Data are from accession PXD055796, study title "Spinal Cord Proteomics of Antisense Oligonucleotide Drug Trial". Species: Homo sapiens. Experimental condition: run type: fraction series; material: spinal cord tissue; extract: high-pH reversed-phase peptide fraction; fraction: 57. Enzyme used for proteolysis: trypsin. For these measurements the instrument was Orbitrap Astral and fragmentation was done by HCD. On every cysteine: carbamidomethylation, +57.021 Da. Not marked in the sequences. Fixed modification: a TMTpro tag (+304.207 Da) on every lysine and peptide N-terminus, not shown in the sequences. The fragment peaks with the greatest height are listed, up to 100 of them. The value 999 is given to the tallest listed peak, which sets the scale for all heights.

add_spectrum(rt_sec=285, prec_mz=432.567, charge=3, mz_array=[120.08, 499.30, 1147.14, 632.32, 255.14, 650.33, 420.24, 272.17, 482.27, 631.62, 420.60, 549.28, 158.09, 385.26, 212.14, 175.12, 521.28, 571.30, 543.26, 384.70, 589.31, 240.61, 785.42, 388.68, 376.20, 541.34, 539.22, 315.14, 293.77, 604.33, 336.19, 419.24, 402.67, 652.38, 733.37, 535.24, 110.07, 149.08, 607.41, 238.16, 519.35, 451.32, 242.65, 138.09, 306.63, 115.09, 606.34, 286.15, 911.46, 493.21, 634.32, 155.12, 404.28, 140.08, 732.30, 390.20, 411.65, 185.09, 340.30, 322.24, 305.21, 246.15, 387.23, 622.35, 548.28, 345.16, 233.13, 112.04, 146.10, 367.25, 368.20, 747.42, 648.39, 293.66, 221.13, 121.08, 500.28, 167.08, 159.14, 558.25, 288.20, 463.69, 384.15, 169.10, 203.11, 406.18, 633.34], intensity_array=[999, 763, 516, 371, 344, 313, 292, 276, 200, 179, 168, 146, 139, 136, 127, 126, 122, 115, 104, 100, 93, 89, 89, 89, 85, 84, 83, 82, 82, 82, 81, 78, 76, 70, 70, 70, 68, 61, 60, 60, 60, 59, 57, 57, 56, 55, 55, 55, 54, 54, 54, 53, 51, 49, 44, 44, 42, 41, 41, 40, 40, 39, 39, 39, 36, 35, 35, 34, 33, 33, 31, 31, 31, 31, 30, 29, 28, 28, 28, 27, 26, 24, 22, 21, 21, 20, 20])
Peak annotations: 175.12: y1 +R; 272.17: y2 +P; 385.26: y3 +L; 499.30: y4 +N; 747.42: y6 +TF; 420.24: b1 +D; 549.28: b2 +E; 650.33: b3 +T; 911.46: b5 +FN; 158.09: y1-NH3; 255.14: y2-NH3; 482.27: y4-NH3; 632.32: b3-H2O; 521.28: a2; 120.08: F immonium; 305.21: tag ion
Sequences that fit: {"DETFNLPR": 0.99}
Elemental formula: C51[13C]7H91N13[15N]2O18
Explained intensity: 49%
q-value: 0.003
Taxon: Homo sapiens